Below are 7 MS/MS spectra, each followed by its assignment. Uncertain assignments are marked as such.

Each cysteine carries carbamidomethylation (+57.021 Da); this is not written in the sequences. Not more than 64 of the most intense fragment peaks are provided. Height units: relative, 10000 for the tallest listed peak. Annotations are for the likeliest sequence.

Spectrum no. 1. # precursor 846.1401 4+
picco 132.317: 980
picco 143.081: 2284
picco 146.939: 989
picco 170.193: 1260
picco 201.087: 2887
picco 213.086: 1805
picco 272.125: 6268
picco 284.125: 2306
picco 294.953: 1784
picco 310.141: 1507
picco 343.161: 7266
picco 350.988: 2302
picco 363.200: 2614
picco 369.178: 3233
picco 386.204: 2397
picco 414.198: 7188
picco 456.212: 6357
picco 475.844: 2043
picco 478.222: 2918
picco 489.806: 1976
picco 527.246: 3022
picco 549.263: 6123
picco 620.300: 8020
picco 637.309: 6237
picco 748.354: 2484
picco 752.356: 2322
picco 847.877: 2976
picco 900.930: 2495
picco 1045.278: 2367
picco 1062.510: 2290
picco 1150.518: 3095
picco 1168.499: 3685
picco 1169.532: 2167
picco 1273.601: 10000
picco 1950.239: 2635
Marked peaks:
y3 +TSR: 363.200
y4 +D: 478.222
y5 +A: 549.263
y6 +A: 620.300
y7 +Q: 748.354
y12: 1273.601
y12^2: 637.309
b2 +AA: 143.081
b3 +E: 272.125
b4 +A: 343.161
b5 +A: 414.198
a5: 386.204
int. AE: 201.087
int. PD: 213.086
int. APD: 284.125
int. EAAP: 369.178
int. PTQE: 456.212
int. PTQEA: 527.246
Possible identities:
* AAEAAPPTQEAQGETEPTEQAPDALEQAADTSR at M+1 - 90%
Intensity explained: 69%
Taxon: Homo sapiens

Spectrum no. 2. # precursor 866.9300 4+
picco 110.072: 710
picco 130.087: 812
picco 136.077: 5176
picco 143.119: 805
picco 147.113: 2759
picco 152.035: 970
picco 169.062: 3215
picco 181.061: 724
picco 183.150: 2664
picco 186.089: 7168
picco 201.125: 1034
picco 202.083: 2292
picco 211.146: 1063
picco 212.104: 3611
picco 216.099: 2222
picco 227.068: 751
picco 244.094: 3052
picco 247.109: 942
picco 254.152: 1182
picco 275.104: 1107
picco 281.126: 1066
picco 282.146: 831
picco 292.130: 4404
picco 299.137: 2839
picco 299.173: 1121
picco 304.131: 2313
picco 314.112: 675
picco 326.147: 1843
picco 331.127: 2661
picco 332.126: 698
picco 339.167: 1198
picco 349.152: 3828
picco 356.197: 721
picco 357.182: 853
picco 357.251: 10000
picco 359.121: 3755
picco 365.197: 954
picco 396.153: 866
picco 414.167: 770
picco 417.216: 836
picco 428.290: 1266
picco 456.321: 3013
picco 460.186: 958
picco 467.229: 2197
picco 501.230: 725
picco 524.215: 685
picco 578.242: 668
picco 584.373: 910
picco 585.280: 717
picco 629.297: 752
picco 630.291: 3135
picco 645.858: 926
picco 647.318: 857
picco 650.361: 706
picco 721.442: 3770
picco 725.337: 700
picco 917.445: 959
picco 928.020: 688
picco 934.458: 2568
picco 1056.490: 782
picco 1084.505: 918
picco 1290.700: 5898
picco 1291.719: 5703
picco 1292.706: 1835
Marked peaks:
y1 +K: 147.113
y3 +PI: 357.251
y4 +V: 456.321
y5 +Q: 584.373
y6 +H: 721.442
y11: 1290.700
y11^2: 645.858
b2 +GQ: 186.089
b3 +Y: 349.152
b6 +QGL: 647.318
y1-NH3: 130.087
b2-NH3: 169.062
b3-NH3: 332.126
b4-NH3: 460.186
b6-NH3: 630.291
b10-H2O: 1056.490
int. LP-CO: 183.150
int. LS: 201.125
int. NS: 202.083
int. LP: 211.146
int. PN: 212.104
int. SQ: 216.099
int. QD: 244.094
int. PNS-H2O: 281.126
int. QY: 292.130
int. PNS: 299.137
int. QGL: 299.173
int. PNN: 326.147
int. SQD: 331.127
int. LDQ: 357.182
int. DQD: 359.121
int. HQV: 365.197
int. DPNS: 414.167
H immonium: 110.072
Y immonium: 136.077
Possible identities:
* GQYQGLSQDPNSLSNLDQDLPNNMIHQVPIK at M+1 - 25%
* GQYQGLSQDPN(deam)SLSNLDQDLPNNMIHQVPIK - 20%
* GQYQGLSQDPNSLSN(deam)LDQDLPNNMIHQVPIK - 15%
* GQYQGLSQ(deam)DPNSLSNLDQDLPNNMIHQVPIK - 10%

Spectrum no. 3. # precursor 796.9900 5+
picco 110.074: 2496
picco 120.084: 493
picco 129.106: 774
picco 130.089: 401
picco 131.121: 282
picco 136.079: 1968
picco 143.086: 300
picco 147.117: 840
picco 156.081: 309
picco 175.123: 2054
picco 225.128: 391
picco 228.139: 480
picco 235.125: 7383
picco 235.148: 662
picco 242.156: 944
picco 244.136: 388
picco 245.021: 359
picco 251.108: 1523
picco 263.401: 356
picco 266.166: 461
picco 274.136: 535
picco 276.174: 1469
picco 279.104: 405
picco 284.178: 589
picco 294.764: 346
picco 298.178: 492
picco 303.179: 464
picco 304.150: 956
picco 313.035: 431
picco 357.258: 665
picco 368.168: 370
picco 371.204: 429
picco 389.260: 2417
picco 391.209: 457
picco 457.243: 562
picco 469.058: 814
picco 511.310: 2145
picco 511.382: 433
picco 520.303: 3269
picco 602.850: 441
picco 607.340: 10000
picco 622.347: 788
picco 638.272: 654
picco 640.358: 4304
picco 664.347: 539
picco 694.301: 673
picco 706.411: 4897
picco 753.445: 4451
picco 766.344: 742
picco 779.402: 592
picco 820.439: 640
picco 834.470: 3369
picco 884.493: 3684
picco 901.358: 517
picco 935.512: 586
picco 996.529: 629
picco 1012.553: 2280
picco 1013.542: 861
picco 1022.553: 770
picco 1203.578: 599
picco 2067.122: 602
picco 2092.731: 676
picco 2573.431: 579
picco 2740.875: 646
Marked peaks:
y8: 935.512
b2-NH3: 368.168
H immonium: 110.074
Possible identities:
* (ac)-RWHLQGVLGWNPKYRHPSGGSNGATCSTQVSMLTR - 60%

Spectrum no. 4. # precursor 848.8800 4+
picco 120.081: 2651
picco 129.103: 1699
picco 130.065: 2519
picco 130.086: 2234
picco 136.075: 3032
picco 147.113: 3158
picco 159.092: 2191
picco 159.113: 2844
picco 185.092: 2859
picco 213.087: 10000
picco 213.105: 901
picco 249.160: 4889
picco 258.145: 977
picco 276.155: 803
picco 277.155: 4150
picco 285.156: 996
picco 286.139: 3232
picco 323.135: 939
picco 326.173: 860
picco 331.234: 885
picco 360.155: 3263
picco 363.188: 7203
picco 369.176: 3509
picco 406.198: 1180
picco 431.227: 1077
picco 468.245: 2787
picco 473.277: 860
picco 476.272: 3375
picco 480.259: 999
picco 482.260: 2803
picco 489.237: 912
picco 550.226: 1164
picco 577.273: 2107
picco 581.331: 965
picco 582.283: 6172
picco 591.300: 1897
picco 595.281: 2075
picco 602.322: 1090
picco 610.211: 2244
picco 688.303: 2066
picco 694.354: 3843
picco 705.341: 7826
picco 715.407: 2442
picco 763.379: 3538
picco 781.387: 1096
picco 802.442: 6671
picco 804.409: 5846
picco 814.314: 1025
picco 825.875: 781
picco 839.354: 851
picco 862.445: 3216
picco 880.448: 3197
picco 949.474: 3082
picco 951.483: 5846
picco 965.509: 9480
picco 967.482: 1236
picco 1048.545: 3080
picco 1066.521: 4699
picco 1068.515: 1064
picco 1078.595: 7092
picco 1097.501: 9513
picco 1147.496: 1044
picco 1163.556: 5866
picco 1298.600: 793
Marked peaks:
y1 +K: 147.113
y2 +E: 276.155
y3 +S: 363.188
y4 +I: 476.272
y5 +D: 591.300
y6 +N: 705.341
y7 +V: 804.409
y8 +F: 951.483
y9 +D: 1066.521
y10 +P: 1163.556
y10^2: 582.283
b5: 480.259
b6 +D: 595.281
b7 +V: 694.354
b8 +S: 781.387
b9 +V: 880.448
b10 +S: 967.482
y1-H2O: 129.103
y1-NH3: 130.086
y2-H2O: 258.145
b6-H2O: 577.273
b8-H2O: 763.379
b9-H2O: 862.445
b10-H2O: 949.474
b11-H2O: 1048.545
a2: 159.113
int. DP-CO: 185.092
int. DP: 213.087
int. PDF: 360.155
F immonium: 120.081
W immonium: 159.092
Possible identities:
* SVVGHDVSVSVETQ(deam)GDDWDTDPDFVNDISEK - 55%
* SVVGHDVSVSVETQGDDWDTDPDFVNDISEK at M+1 - 40%
Deamidation and a 13C precursor both add about 1 Da.
Taxon: Homo sapiens

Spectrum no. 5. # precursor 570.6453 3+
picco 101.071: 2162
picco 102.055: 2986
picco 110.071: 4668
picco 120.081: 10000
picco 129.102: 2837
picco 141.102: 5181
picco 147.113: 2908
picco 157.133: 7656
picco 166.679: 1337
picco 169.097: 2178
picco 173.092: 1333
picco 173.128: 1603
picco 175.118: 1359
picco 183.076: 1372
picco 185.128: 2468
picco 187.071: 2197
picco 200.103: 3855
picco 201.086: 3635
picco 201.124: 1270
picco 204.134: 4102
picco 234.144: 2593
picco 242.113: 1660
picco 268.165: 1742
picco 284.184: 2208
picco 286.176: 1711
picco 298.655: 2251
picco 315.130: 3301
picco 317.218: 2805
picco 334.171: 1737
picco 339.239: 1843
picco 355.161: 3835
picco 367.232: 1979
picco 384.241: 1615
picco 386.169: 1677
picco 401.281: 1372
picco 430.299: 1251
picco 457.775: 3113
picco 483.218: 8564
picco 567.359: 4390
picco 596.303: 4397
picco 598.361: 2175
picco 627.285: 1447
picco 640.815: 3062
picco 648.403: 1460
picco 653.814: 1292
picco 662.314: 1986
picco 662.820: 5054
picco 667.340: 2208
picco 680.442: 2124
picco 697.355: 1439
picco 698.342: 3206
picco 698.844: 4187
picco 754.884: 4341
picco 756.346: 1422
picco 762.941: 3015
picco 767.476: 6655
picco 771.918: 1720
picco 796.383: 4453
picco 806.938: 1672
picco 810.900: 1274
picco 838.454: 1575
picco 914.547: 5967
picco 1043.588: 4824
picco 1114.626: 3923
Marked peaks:
y1 +K: 147.113
y2 +G: 204.134
y3 +L: 317.218
y4 +L: 430.299
y5 +H: 567.359
y5^2: 284.184
y6 +I: 680.442
y7 +S: 767.476
y7^2: 384.241
y8 +F: 914.547
y8^2: 457.775
y9 +E: 1043.588
y10 +A: 1114.626
y15^2: 806.938
b2 +PA: 169.097
b4 +GE: 355.161
b5 +Q: 483.218
b6 +I: 596.303
b7 +A: 667.340
b8 +E: 796.383
b12^2: 640.815
b13^2 +L: 697.355
y1-H2O: 129.102
a2: 141.102
int. IA-CO: 157.133
int. AE-CO: 173.092
int. SI-CO: 173.128
int. AE-H2O: 183.076
int. IA: 185.128
int. GE: 187.071
int. AE: 201.086
int. SI: 201.124
int. GEQ: 315.130
int. AGEQ: 386.169
Q immonium: 101.071
E immonium: 102.055
H immonium: 110.071
F immonium: 120.081
Possible identities:
* PAGEQIAEFSIHLLGK - 99%
Intensity explained: 70%
Taxon: Homo sapiens

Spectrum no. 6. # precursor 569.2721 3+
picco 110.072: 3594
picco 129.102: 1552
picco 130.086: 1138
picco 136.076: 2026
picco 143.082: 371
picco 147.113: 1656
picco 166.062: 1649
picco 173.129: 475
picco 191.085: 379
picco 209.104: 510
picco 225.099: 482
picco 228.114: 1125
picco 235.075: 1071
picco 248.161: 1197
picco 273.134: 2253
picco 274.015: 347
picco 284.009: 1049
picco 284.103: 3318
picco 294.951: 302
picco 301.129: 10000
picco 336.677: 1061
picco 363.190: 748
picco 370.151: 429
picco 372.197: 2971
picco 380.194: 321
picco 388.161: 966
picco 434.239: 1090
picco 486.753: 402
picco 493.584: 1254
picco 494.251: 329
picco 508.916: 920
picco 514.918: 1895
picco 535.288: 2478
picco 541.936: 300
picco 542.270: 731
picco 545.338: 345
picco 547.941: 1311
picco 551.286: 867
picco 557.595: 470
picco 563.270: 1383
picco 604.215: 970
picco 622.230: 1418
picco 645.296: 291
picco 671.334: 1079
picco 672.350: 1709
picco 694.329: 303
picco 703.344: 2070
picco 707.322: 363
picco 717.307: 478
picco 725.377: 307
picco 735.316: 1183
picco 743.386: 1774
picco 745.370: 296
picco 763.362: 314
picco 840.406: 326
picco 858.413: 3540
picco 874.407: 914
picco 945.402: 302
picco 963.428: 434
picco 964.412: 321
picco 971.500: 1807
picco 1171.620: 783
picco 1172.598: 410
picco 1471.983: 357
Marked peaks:
y1 +K: 147.113
y2 +T: 248.161
y3 +W: 434.239
y4 +T: 535.288
y5 +H: 672.350
y5^2: 336.677
y6 +A: 743.386
y6^2: 372.197
y7 +D: 858.413
y8 +L: 971.500
y10 +SL: 1171.620
y12^2 +SM(ox): 703.344
y13^3 +H: 514.918
b2 +YH: 301.129
b3 +S: 388.161
b5 +M(ox)S: 622.230
b6 +L: 735.316
b8 +LD: 963.428
y1-H2O: 129.102
y1-NH3: 130.086
y6-H2O: 725.377
y6-H2O^2: 363.190
y7-H2O: 840.406
y13-NH3^2: 763.362
b3-H2O: 370.151
b5-H2O: 604.215
b6-H2O: 717.307
a2: 273.134
a6: 707.322
precursor-CH4SO^3: 547.941
precursor-H2O^3: 563.270
int. AH: 209.104
int. HS: 225.099
int. SM(ox): 235.075
H immonium: 110.072
Y immonium: 136.076
Possible identities:
* YHSM(ox)SLLDAHTWTK - 99%
Intensity explained: 75%
Taxon: Homo sapiens

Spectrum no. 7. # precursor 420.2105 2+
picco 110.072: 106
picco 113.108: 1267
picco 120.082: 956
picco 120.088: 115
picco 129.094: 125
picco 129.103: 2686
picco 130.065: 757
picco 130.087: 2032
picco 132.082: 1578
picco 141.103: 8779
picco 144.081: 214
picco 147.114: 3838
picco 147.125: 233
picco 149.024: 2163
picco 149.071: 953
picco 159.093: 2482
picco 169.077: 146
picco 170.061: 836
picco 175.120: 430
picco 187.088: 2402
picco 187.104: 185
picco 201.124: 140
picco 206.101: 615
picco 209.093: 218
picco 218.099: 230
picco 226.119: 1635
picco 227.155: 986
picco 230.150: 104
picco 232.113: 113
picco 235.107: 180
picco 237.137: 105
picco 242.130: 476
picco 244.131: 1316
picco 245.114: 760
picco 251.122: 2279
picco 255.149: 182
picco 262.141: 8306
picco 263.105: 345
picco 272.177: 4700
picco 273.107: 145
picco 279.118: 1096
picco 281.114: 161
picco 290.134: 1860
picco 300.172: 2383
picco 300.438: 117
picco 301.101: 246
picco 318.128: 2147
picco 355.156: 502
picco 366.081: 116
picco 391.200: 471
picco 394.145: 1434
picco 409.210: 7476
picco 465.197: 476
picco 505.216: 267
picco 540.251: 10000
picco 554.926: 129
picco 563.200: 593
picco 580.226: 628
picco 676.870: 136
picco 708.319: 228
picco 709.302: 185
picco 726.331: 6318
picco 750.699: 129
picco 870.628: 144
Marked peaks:
y1 +K: 147.114
y2 +D: 262.141
y3 +F: 409.210
y4 +M: 540.251
y5 +W: 726.331
b2 +IW: 300.172
y1-H2O: 129.103
y1-NH3: 130.087
y2-H2O: 244.131
y2-NH3: 245.114
y3-H2O: 391.200
y5-H2O: 708.319
y5-NH3: 709.302
y5-NH3^2: 355.156
a2: 272.177
int. FD-CO: 235.107
int. MF-CO: 251.122
int. FD: 263.105
int. MF: 279.118
int. WM-CO: 290.134
int. WM: 318.128
int. MFD: 394.145
int. WMF: 465.197
int. WMFD: 580.226
F immonium: 120.082
W immonium: 159.093
Possible identities:
* IWMFDK - 99%
Intensity explained: 70%
Taxon: Homo sapiens

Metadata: Origin (species): Homo sapiens. Protein cleavage by trypsin. Fragmentation mode: HCD.